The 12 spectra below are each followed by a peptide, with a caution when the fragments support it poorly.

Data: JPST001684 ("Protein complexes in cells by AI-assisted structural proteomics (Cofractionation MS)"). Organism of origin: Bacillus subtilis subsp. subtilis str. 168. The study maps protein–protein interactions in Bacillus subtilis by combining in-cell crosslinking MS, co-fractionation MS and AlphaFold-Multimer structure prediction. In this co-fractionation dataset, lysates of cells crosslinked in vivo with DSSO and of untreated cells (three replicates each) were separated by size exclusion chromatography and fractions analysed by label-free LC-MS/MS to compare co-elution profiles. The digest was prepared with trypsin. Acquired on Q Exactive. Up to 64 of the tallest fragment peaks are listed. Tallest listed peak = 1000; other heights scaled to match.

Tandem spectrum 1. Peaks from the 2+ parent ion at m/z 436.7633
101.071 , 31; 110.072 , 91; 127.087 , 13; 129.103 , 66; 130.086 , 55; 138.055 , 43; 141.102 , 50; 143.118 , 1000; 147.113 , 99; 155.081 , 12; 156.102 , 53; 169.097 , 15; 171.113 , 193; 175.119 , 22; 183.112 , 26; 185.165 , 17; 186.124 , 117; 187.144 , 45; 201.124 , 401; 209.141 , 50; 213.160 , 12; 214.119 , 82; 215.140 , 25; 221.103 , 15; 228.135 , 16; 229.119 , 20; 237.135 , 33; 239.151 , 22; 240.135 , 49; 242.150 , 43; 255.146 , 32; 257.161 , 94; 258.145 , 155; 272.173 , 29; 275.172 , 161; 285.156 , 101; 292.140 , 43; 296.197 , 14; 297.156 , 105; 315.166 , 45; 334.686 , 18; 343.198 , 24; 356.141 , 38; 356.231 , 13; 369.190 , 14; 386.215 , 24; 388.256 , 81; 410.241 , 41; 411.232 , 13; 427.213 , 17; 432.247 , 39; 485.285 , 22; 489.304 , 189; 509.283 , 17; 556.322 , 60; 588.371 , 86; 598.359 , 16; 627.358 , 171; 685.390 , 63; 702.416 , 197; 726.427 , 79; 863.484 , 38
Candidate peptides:
1) GLNVTIQK (99%)
Cleavages seen: 6 of 7
Protein's organism: Bacillus subtilis
Fragment matches: y1 +K = 147.113 | y2 +Q = 275.172 | y3 +I = 388.256 | y4 +T = 489.304 | y5 +V = 588.371 | y6 +N = 702.416 | b2 +GL = 171.113 | b3 +N = 285.156 | b6 +VTI = 598.359 | y1-H2O = 129.103 | y1-NH3 = 130.086 | y2-NH3 = 258.145 | y6-NH3 = 685.390 | y6-NH3^2 = 343.198 | a2 = 143.118 | a3 = 257.161 | VT-H2O internal = 183.112 | NV-CO internal = 186.124 | TI-CO internal = 187.144 | VT internal = 201.124 | NV internal = 214.119 | TI internal = 215.140 | LN internal = 228.135 | IQ internal = 242.150 | NVT-H2O internal = 297.156 | NVT internal = 315.166 | imm. Q = 101.071

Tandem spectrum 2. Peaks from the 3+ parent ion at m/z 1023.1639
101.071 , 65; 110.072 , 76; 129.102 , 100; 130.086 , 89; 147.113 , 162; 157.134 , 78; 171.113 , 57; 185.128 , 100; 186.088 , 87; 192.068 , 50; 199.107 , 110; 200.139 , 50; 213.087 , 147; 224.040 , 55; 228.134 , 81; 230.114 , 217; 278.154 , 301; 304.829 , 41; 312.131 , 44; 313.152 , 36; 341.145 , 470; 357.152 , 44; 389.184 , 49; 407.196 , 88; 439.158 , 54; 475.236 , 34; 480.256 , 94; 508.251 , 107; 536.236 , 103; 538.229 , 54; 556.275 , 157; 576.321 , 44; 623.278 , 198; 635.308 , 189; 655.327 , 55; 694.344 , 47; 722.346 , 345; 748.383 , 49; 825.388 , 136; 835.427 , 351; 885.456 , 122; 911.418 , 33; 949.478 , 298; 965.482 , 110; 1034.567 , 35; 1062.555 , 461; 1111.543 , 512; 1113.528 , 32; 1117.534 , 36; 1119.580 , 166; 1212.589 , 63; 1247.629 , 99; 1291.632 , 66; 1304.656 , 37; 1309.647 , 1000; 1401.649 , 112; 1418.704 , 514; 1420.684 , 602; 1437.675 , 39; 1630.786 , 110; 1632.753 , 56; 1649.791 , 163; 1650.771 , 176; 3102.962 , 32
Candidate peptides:
1) LAEGHDVINLGQGNPDQPTPEHIVEEMK (99%)
Cleavages seen: 22 of 27
Protein's organism: Bacillus subtilis
Fragment matches: y1 +K = 147.113 | y2 +M = 278.154 | y3 +E = 407.196 | y4 +E = 536.236 | y5 +V = 635.308 | y6 +I = 748.383 | y7 +H = 885.456 | y9 +PE = 1111.543 | y9^2 = 556.275 | y10 +T = 1212.589 | y11 +P = 1309.647 | y11^2 = 655.327 | y14 +PDQ = 1649.791 | y14^2 = 825.388 | b2 +LA = 185.128 | b5 +EGH = 508.251 | b6 +D = 623.278 | b7 +V = 722.346 | b8 +I = 835.427 | b9 +N = 949.478 | b9^2 = 475.236 | b10 +L = 1062.555 | b11 +G = 1119.580 | b12 +Q = 1247.629 | b13 +G = 1304.656 | b14 +N = 1418.704 | b16 +PD = 1630.786 | y1-H2O = 129.102 | y1-NH3 = 130.086 | y3-H2O = 389.184 | y11-H2O = 1291.632 | y12-NH3 = 1420.684 | y14-NH3 = 1632.753 | a2 = 157.134 | a5 = 480.256 | a10 = 1034.567 | LG internal = 171.113 | GQ internal = 186.088 | PT internal = 199.107 | IN-CO internal = 200.139 | PD internal = 213.087 | IN internal = 228.134 | PDQ internal = 341.145 | GQGN internal = 357.152 | EGHD internal = 439.158 | imm. Q = 101.071 | imm. H = 110.072

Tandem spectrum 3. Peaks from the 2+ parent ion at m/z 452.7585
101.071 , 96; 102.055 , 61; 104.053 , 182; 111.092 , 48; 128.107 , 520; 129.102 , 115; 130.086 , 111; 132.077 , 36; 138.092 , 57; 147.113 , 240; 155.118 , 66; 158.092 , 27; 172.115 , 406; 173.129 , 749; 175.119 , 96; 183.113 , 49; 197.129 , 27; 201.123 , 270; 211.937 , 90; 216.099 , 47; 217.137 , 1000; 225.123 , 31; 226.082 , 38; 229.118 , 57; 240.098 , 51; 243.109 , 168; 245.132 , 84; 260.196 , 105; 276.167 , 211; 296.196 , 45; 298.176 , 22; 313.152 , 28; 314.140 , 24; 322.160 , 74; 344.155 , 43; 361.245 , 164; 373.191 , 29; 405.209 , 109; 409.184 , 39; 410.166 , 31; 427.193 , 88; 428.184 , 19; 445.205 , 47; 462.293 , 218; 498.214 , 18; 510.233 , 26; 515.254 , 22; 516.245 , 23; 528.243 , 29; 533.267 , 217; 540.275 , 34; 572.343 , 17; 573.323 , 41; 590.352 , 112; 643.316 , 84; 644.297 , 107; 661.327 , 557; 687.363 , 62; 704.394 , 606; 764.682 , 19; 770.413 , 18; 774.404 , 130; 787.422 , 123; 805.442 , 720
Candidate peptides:
1) VTNQTTLK (99%)
Cleavages seen: 7 of 7
Protein's organism: Bacillus subtilis
Fragment matches: y1 +K = 147.113 | y2 +L = 260.196 | y3 +T = 361.245 | y4 +T = 462.293 | y5 +Q = 590.352 | y6 +N = 704.394 | y7 +T = 805.442 | b2 +VT = 201.123 | y1-H2O = 129.102 | y1-NH3 = 130.086 | y5-H2O = 572.343 | y5-NH3 = 573.323 | y6-NH3 = 687.363 | b2-H2O = 183.113 | a2 = 173.129 | TNQ internal = 344.155 | TNQT internal = 445.205 | imm. Q = 101.071

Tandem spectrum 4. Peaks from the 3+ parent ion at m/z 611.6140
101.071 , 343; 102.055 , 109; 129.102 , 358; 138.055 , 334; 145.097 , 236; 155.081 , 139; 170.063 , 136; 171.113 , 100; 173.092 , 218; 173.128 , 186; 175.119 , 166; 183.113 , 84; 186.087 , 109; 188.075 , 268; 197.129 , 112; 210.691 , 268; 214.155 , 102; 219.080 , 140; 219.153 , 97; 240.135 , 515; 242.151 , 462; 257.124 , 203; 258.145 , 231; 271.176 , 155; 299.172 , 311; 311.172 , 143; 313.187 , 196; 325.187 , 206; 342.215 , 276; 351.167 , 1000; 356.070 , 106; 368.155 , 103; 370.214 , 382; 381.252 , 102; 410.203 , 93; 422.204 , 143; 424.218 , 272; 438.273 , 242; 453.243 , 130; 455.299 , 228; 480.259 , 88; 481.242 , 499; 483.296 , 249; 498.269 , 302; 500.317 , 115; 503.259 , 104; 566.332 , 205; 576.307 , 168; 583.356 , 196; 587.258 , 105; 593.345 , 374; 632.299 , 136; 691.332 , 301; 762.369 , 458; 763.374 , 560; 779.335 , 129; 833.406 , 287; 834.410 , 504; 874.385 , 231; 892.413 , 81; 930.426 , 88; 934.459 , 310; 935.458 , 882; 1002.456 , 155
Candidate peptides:
1) RSGVTEEDIMQHC[+71.0371]EK (60%)
Fragment matches: y4 = 587.258 | b8 = 874.385 | b13^2 = 779.335 | y1-H2O = 129.102 | y2-H2O = 258.145 | imm. Q = 101.071 | imm. E = 102.055

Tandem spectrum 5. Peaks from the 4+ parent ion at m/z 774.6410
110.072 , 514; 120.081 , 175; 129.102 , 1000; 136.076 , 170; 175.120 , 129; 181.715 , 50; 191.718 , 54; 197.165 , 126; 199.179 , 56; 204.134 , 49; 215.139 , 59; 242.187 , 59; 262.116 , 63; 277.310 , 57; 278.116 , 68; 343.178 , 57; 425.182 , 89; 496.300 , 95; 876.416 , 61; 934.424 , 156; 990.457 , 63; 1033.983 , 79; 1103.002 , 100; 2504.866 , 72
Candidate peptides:
1) KIFNYLIHSLDSNGYLEEDIEEAARR (60%)
Fragment matches: y1 +R = 175.120 | y15^2 = 876.416 | y18^2 +SLD = 1033.983 | b2 +KI = 242.187 | FNY internal = 425.182 | imm. H = 110.072 | imm. F = 120.081 | imm. Y = 136.076

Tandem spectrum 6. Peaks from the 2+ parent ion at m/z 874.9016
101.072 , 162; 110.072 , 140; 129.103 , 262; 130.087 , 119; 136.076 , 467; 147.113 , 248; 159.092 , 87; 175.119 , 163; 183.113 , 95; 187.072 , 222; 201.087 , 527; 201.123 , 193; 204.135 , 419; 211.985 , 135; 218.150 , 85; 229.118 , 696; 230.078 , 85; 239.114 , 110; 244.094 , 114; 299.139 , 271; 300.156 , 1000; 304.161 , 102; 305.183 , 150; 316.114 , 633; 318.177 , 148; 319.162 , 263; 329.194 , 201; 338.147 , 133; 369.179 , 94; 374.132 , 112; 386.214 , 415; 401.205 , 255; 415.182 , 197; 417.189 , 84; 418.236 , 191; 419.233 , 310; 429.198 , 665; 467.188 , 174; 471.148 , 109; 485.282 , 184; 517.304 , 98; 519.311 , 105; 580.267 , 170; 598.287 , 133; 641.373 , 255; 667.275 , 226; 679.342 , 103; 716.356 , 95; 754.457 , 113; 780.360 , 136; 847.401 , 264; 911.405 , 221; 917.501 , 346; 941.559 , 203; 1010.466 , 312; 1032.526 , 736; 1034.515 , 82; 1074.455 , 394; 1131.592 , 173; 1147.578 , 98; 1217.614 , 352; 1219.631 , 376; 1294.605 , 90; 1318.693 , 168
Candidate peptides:
1) YYQM(ox)DDYLGVVGPGR (90%)
Cleavages seen: 8 of 14
Protein's organism: Bacillus subtilis
Fragment matches: y1 +R = 175.119 | y3 +PG = 329.194 | y4 +G = 386.214 | y5 +V = 485.282 | y7 +GV = 641.373 | y8 +L = 754.457 | y11 +DDY = 1147.578 | y12 +M(ox) = 1294.605 | a2 = 299.139 | imm. Q = 101.072 | imm. Y = 136.076

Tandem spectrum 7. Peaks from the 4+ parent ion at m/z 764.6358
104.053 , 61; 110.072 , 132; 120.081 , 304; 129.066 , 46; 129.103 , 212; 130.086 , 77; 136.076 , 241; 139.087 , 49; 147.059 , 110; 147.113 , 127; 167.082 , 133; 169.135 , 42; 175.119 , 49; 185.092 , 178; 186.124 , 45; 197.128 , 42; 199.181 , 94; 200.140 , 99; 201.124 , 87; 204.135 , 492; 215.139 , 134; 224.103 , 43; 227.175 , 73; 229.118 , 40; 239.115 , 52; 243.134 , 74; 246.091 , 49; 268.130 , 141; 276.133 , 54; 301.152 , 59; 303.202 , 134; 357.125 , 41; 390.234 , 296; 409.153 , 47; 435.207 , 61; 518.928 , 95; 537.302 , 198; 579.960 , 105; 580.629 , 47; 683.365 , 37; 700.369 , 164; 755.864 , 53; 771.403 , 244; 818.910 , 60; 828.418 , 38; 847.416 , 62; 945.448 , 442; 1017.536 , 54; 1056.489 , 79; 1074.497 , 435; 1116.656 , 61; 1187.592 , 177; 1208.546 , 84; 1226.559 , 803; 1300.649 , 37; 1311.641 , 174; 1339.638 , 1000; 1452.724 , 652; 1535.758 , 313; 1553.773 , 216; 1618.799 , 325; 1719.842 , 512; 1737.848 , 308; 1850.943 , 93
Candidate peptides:
1) HTVHHEQIEDLLTTTLIEC[+71.0371]AYFSVGK (90%)
Protein's organism: Bacillus subtilis
Fragment matches: y1 +K = 147.113 | y2 +G = 204.135 | y3 +V = 303.202 | y4 +S = 390.234 | y5 +F = 537.302 | y6 +Y = 700.369 | y7 +A = 771.403 | y8 +C[+71.0371] = 945.448 | y9 +E = 1074.497 | y10 +I = 1187.592 | y11 +L = 1300.649 | b2 +HT = 239.115 | b7^2 = 435.207 | b10 +IED = 1226.559 | b11 +L = 1339.638 | b12 +L = 1452.724 | b13 +T = 1553.773 | y1-H2O = 129.103 | y1-NH3 = 130.086 | y2-H2O = 186.124 | y9-H2O = 1056.489 | b4-H2O^2 = 229.118 | b10-H2O = 1208.546 | b13-H2O = 1535.758 | b14-H2O^2 = 818.910 | b15-H2O = 1737.848 | b16-H2O = 1850.943 | a11 = 1311.641 | LT-H2O internal = 197.128 | LL-CO internal = 199.181 | TV internal = 201.124 | LT internal = 215.139 | LL internal = 227.175 | IE internal = 243.134 | C[+71.0371]A internal = 246.091 | C[+71.0371]AY internal = 409.153 | imm. H = 110.072 | imm. F = 120.081 | imm. Y = 136.076

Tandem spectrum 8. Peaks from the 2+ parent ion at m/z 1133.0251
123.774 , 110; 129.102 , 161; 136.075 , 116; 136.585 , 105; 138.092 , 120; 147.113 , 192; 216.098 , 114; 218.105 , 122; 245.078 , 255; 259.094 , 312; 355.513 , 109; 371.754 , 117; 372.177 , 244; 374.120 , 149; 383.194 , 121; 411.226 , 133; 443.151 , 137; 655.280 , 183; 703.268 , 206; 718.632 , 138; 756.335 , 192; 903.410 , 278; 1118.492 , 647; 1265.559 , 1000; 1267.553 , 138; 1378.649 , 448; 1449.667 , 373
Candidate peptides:
1) ESDEELLALFSQFTDEYTK (99%)
Cleavages seen: 10 of 18
Protein's organism: Bacillus subtilis
Fragment matches: y1 +K = 147.113 | y3 +YT = 411.226 | y5 +DE = 655.280 | y6 +T = 756.335 | y7 +F = 903.410 | y9 +SQ = 1118.492 | y10 +F = 1265.559 | y11 +L = 1378.649 | y12 +A = 1449.667 | b6 = 703.268 | y1-H2O = 129.102 | SQ internal = 216.098 | EEL internal = 372.177 | imm. Y = 136.075

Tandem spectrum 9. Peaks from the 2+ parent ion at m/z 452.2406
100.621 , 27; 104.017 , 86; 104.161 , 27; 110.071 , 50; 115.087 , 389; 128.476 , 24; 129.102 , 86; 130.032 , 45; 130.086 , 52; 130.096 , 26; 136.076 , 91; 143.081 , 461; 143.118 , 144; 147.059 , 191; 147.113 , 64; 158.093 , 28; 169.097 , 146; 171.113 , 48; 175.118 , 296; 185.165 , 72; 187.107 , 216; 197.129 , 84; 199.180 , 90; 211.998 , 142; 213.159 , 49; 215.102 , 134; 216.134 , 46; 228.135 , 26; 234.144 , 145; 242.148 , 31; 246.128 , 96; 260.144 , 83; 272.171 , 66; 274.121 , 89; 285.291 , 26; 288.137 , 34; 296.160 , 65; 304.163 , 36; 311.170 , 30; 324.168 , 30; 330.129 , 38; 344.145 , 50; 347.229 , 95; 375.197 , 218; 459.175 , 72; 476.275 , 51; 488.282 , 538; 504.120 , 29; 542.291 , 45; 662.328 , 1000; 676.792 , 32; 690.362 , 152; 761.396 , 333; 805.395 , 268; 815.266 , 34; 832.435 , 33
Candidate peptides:
1) AAVC[+71.0371]LAER (90%)
Protein's organism: Bacillus subtilis
Fragment matches: y1 +R = 175.118 | y2 +E = 304.163 | y3 +A = 375.197 | y4 +L = 488.282 | y5 +C[+71.0371] = 662.328 | y6 +V = 761.396 | y7 +A = 832.435 | b2 +AA = 143.081 | b3 +V = 242.148 | y1-NH3 = 158.093 | a2 = 115.087 | AV-CO internal = 143.118 | AV internal = 171.113 | VC[+71.0371]-CO internal = 246.128 | C[+71.0371]L-CO internal = 260.144 | VC[+71.0371] internal = 274.121 | C[+71.0371]L internal = 288.137

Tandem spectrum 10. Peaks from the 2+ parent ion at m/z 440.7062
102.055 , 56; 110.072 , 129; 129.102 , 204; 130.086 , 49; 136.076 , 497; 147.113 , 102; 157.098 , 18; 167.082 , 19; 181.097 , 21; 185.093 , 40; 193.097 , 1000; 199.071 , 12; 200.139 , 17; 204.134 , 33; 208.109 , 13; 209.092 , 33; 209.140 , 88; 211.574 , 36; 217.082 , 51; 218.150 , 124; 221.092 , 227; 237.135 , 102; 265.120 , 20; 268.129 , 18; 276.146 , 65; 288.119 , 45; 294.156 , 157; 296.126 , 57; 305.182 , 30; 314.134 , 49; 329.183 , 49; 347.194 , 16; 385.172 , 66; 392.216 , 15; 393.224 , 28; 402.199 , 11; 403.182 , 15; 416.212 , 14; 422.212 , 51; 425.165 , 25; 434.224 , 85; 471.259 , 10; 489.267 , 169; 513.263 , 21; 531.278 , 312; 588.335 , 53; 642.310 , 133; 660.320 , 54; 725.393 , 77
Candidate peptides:
1) GYEPSEAK (99%)
Cleavages seen: 6 of 7
Protein's organism: Bacillus subtilis
Fragment matches: y1 +K = 147.113 | y2 +A = 218.150 | y3 +E = 347.194 | y4 +S = 434.224 | y5 +P = 531.278 | y6 +E = 660.320 | b2 +GY = 221.092 | y1-H2O = 129.102 | y1-NH3 = 130.086 | y2-H2O = 200.139 | y3-H2O = 329.183 | y4-H2O = 416.212 | y5-H2O = 513.263 | y6-H2O = 642.310 | a2 = 193.097 | PS-CO internal = 157.098 | PS-H2O internal = 167.082 | PS internal = 185.093 | SE-H2O internal = 199.071 | SE internal = 217.082 | SEA internal = 288.119 | EPS-H2O internal = 296.126 | EPS internal = 314.134 | PSEA internal = 385.172 | imm. E = 102.055 | imm. Y = 136.076

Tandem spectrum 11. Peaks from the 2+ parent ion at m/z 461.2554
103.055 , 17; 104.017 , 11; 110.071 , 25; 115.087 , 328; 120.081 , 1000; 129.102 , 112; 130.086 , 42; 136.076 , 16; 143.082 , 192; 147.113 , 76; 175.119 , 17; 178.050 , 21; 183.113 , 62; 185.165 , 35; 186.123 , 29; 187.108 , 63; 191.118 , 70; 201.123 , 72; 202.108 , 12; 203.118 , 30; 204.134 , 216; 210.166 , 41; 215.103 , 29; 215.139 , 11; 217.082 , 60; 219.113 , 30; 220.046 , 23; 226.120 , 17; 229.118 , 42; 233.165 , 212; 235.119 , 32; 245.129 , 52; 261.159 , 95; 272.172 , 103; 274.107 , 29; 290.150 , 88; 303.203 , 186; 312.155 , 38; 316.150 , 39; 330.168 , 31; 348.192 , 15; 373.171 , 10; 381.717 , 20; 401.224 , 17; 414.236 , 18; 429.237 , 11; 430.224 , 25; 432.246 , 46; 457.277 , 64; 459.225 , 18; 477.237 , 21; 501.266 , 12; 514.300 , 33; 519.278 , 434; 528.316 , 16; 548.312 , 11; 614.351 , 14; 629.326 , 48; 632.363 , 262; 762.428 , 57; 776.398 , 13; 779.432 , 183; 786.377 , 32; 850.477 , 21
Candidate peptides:
1) AAFLSEVGK (99%)
Cleavages seen: 7 of 8
Protein's organism: Bacillus subtilis
Fragment matches: y1 +K = 147.113 | y2 +G = 204.134 | y3 +V = 303.203 | y4 +E = 432.246 | y5 +S = 519.278 | y6 +L = 632.363 | y7 +F = 779.432 | b2 +AA = 143.082 | b3 +F = 290.150 | y1-H2O = 129.102 | y1-NH3 = 130.086 | y2-H2O = 186.123 | y2-NH3 = 187.108 | y4-H2O = 414.236 | y5-H2O = 501.266 | y6-H2O = 614.351 | a2 = 115.087 | LS-H2O internal = 183.113 | AF-CO internal = 191.118 | LS internal = 201.123 | SE internal = 217.082 | AF internal = 219.113 | EV internal = 229.118 | FL-CO internal = 233.165 | FL internal = 261.159 | LSE-H2O internal = 312.155 | SEV internal = 316.150 | LSE internal = 330.168 | FLS internal = 348.192 | SEVG internal = 373.171 | LSEV internal = 429.237 | FLSE internal = 477.237 | imm. F = 120.081

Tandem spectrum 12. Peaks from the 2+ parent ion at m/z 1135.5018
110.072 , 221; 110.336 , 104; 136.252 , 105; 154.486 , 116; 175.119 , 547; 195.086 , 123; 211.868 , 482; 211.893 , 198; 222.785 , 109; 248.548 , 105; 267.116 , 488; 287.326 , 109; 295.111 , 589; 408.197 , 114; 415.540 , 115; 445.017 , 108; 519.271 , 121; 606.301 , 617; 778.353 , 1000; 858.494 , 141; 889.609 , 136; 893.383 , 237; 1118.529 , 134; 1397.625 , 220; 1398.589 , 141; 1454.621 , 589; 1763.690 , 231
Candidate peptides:
1) YMLVDGHGNFGSVDGDSAAAMR (90%)
Cleavages seen: 9 of 21
Protein's organism: Bacillus subtilis
Fragment matches: y1 +R = 175.119 | y5 = 519.271 | y6 +S = 606.301 | y8 +GD = 778.353 | y9 +D = 893.383 | y14 = 1397.625 | y15 +G = 1454.621 | b2 +YM = 295.111 | b3 +L = 408.197 | a2 = 267.116 | GH internal = 195.086 | imm. H = 110.072